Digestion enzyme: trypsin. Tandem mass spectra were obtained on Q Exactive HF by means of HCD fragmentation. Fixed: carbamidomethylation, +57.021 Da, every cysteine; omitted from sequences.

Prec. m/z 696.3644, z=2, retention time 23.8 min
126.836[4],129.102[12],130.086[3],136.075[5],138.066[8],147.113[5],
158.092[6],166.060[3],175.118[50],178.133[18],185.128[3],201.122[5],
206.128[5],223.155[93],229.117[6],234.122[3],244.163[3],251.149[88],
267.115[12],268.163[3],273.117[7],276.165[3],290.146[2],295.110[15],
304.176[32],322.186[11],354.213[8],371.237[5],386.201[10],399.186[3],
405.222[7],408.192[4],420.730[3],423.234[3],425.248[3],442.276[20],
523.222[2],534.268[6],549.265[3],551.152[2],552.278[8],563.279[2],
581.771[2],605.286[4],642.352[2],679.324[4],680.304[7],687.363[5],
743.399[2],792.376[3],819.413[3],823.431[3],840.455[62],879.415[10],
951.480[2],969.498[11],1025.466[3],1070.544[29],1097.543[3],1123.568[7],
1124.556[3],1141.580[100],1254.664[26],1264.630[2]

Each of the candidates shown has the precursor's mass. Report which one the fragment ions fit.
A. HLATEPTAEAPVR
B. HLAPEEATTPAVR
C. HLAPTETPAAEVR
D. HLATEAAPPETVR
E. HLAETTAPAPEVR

A

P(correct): 99%
Ion assignments:
* 158.092 = y1-NH3
* 175.118 = y1
* 185.128 = internal LA
* 223.155 = a2
* 251.149 = b2
* 268.163 = internal APV
* 304.176 = b3-H2O
* 322.186 = b3
* 354.213 = y3-NH3
* 371.237 = y3
* 399.186 = internal ATEP
* 405.222 = b4-H2O
* 420.730 = y8++
* 423.234 = b4
* 425.248 = y4-NH3
* 442.276 = y4
* 534.268 = b5-H2O
* 552.278 = b5
* 642.352 = y6
* 687.363 = p-H2O++
* 743.399 = y7
* 823.431 = y8-NH3
* 840.455 = y8
* 951.480 = y9-H2O
* 969.498 = y9
* 1070.544 = y10
* 1123.568 = y11-H2O
* 1124.556 = y11-NH3
* 1141.580 = y11
* 1254.664 = y12